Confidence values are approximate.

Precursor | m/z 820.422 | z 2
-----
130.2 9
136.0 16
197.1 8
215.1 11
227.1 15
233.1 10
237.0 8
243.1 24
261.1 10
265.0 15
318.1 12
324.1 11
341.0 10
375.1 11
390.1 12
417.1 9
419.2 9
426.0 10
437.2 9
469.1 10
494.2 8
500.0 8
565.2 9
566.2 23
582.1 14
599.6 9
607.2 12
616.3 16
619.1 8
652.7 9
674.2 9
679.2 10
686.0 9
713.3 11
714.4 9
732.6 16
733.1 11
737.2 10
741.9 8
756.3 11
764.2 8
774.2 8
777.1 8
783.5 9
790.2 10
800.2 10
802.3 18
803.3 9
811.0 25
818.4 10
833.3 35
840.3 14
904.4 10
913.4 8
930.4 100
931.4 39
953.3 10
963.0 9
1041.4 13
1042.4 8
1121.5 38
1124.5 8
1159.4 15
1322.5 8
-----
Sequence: FGIYTQPPEIEFAK 99%
Calculated monoisotopic mass: 1638.8294 Da; Intensity explained: 36%; Backbone bonds with an ion: 8 of 13; Protein: Pyridine nucleotide-disulphide oxidoreductase dimerisation region (Tery_3348, Q10Z74); Protein's organism: Trichodesmium erythraeum; Neutral mass: 1638.829 Da; Stretches of unproven order: F1-I3, E11-K14
Interpreted peaks:
* 930.4 = y8
* 931.4 = y8+i
* 833.3 = y7
* 136.0 = imm. Y
* 1159.4 = y10
* 582.1 = b5
* 1041.4 = y9-NH3
* 607.2 = y5
* 318.1 = b3
* 790.2 = b7-NH3
* 904.4 = b8
* 417.1 = y7²⁺
* 1042.4 = y9-NH3+i
* 1322.5 = y11
* 913.4 = y8-NH3
* 494.2 = y4

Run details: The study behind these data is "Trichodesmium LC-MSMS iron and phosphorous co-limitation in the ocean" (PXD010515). In terms of species, the sample is from Trichodesmium erythraeum IMS101. Sample details: strain: IMS101. enzyme=trypsin. Instrument of acquisition: Orbitrap Fusion. Fragment m/z values are accurate only to about 0.5.